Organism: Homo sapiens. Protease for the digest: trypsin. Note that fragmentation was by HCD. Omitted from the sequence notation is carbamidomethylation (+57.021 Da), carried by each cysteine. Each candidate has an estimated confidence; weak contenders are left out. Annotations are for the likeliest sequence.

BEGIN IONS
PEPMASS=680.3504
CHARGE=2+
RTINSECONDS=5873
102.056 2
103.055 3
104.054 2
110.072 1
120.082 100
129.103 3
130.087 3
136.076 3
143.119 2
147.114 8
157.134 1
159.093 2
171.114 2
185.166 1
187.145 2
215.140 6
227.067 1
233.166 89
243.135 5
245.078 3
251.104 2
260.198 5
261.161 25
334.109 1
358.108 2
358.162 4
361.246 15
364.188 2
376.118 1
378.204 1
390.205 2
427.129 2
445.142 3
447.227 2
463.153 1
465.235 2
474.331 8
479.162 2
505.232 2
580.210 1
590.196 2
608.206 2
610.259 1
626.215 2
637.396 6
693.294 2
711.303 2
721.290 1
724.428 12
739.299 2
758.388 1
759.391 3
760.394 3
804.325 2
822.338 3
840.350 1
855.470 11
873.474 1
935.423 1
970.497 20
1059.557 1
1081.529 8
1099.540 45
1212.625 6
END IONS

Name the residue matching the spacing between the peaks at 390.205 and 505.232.
A residue mass of 115.027, that of aspartate (D), matches the observed gap of 115.027.

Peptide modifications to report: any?
Negative.

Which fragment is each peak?
102.056 is Imm-E, 104.054 is Imm-M, 120.082 is Imm-F, 129.103 is y1-H2O, 130.087 is y1-NH3, 136.076 is Imm-Y, 147.114 is y1, 187.145 is int LT-CO, 215.140 is int LT, 227.067 is int ED-H2O, 233.166 is a2, 243.135 is int LE, 245.078 is int ED, 251.104 is int SY, 260.198 is y2, 261.161 is b2, 334.109 is int DMS, 358.108 is int EDM-H2O, 358.162 is int LED, 361.246 is y3, 364.188 is int SYL, 376.118 is int EDM, 378.204 is int YLT, 390.205 is b3, 463.153 is int EDMS, 465.235 is int SYLT, 474.331 is y4, 505.232 is b4, 637.396 is y5, 724.428 is y6, 855.470 is y7, 970.497 is y8, 1081.529 is y9-H2O, 1099.540 is y9, 1212.625 is y10

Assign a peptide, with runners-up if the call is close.
FLEDMSYLTLK
Confidence: high, 99%

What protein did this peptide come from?
Protein-arginine deiminase type-1 (PADI1, Q9ULC6), residues 321 to 331.

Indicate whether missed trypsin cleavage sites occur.
No, none.

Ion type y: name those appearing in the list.
y1, y2, y3, y4, y5, y6, y7, y8, y9 and y10.